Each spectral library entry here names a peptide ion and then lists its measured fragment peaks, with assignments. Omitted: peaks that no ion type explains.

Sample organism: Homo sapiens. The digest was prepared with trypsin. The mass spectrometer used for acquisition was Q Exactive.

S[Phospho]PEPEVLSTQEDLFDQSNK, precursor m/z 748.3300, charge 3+
120.080(33.9) immonium F; 129.102(24.6) y1-H2O; 147.113(5.5) y1; 167.081(11.8) b2-H3PO4; 201.123(13.9) LS internal; 227.102(45.9) PE internal;
230.113(14.6) y4-NH3 2+; 258.108(5.4) QE internal; 261.155(19.5) y2; 265.058(18.2) b2; 296.123(46.3) b3-H3PO4; 326.170(60.3) PEV internal;
348.187(35.6) y3; 394.100(26.6) b3; 439.256(22.2) PEVL internal; 458.235(7.3) y4-H2O; 459.218(22.3) y4-NH3; 476.246(23.6) y4;
522.217(12.1) b5-H3PO4; 526.286(5.6) PEVLS internal; 591.272(62.1) y5; 603.274(13.8) y10-H2O 2+; 621.286(38.9) b6-H3PO4; 719.263(20.4) b6;
734.372(46.9) b7-H3PO4; 738.341(100.0) y6; 803.393(22.1) y14-H2O 2+; 851.425(28.9) y7; 966.449(57.4) y8; 1077.481(12.2) y9-H2O;
1095.492(45.3) y9; 1206.531(8.4) y10-NH3
ID confidence: firm

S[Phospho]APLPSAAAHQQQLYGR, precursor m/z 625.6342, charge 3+
141.066(3.3) b2-H3PO4; 175.119(3.4) y1; 183.149(30.4) PL-CO internal; 185.093(2.9) PS internal; 211.144(10.3) PL internal; 238.118(52.8) b3-H3PO4;
256.129(4.1) PSA internal; 327.166(5.6) PSAA internal; 351.202(3.2) b4-H3PO4; 398.202(4.4) PSAAA internal; 508.282(4.4) y4; 515.266(6.4) y8 2+;
586.302(3.3) y10 2+; 621.827(3.9) y11 2+; 636.349(5.6) y5; 656.329(5.7) y12-H2O 2+; 665.337(22.1) y12 2+; 704.859(3.8) y13-H2O 2+;
705.349(8.8) y13-NH3 2+; 713.863(100.0) y13 2+; 764.404(12.5) y6; 770.409(9.6) y14 2+; 892.466(17.6) y7; 1029.522(18.8) y8;
1100.567(10.5) y9; 1171.604(3.3) y10
ID confidence: firm

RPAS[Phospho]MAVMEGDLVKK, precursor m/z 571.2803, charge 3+
129.102(88.9) y1-H2O; 254.161(43.6) b2; 261.090(11.4) ME internal; 275.209(17.6) y2; 286.138(17.1) GDL internal; 298.651(12.1) b6-H3PO4 2+;
394.221(12.0) b4-H3PO4; 487.365(13.4) y4; 525.261(69.8) b5-H3PO4; 596.299(74.0) b6-H3PO4; 659.411(29.0) y6; 694.272(84.6) b6;
695.367(59.1) b7-H3PO4; 788.452(64.7) y7; 793.343(25.7) b7; 919.492(100.0) y8
ID confidence: firm

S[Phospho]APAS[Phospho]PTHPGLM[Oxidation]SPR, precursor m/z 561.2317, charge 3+
175.119(6.8) y1; 238.119(42.6) b3-H3PO4; 336.094(9.0) b3; 355.203(19.7) y7-CH4SO 2+; 387.203(100.0) y7 2+; 455.731(14.2) y8 2+;
481.886(34.7) y13 3+; 554.779(22.2) y10 2+; 589.295(31.8) y11-H3PO4 2+; 612.349(8.7) y6-CH4SO; 624.814(49.2) y12-H3PO4 2+; 673.331(17.4) y13-H3PO4 2+;
676.345(14.8) y6; 709.399(34.3) y7-CH4SO; 773.398(52.3) y7
ID confidence: firm